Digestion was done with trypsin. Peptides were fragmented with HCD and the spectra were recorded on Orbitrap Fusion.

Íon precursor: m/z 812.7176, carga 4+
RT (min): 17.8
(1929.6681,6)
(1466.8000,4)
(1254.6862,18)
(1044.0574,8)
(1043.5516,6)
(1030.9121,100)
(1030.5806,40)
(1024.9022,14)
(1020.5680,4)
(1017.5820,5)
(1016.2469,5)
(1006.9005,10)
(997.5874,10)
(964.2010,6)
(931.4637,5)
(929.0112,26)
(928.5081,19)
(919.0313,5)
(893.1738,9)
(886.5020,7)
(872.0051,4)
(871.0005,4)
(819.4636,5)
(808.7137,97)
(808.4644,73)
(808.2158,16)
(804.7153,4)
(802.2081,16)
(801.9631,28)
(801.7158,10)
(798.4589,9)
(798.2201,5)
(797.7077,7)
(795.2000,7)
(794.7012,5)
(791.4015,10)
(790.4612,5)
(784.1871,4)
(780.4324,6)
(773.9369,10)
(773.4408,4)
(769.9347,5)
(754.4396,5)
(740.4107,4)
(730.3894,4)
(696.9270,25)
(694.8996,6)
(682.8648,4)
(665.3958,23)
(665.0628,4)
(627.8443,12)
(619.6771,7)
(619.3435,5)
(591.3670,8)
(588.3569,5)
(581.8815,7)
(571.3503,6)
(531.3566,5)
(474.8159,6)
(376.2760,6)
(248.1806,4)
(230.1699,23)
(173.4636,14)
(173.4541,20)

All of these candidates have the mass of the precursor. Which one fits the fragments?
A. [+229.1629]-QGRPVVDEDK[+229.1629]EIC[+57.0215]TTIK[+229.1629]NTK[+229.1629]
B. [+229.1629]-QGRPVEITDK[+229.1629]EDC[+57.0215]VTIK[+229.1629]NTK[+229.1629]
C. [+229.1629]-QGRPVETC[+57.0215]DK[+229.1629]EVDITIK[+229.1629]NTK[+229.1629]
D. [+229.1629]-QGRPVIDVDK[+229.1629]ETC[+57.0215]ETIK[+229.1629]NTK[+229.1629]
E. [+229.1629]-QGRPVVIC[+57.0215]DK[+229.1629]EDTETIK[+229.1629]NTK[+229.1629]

Answer: E ([+229.1629]-QGRPVVIC[+57.0215]DK[+229.1629]EDTETIK[+229.1629]NTK[+229.1629]).

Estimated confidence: 0.99
What each peak is:
* 376.2760 = y(1)
* 591.3670 = y(3)
* 474.8159 = y(4)²⁺
* 531.3566 = y(5)²⁺
* 581.8815 = y(6)²⁺
* 696.9270 = y(8)²⁺
* 754.4396 = y(9)²⁺
* 997.5874 = y(11)²⁺
* 665.3958 = y(11)³⁺
* 893.1738 = y(17)³⁺
* 571.3503 = b(3)
* 1254.6862 = b(9)
* 627.8443 = b(9)²⁺
* 871.0005 = b(11)²⁺
* 928.5081 = b(12)²⁺
* 619.3435 = b(12)³⁺
* 1043.5516 = b(14)²⁺
* 886.5020 = b(17)³⁺
* 808.2158 = prec-H2O⁴⁺
* 808.4644 = prec-NH3⁴⁺
* 230.1699 = intact tag
* 619.6771 = b(12)³⁺+i
* 808.7137 = prec-NH3⁴⁺+i
* 929.0112 = b(12)²⁺+i
* 1044.0574 = b(14)²⁺+i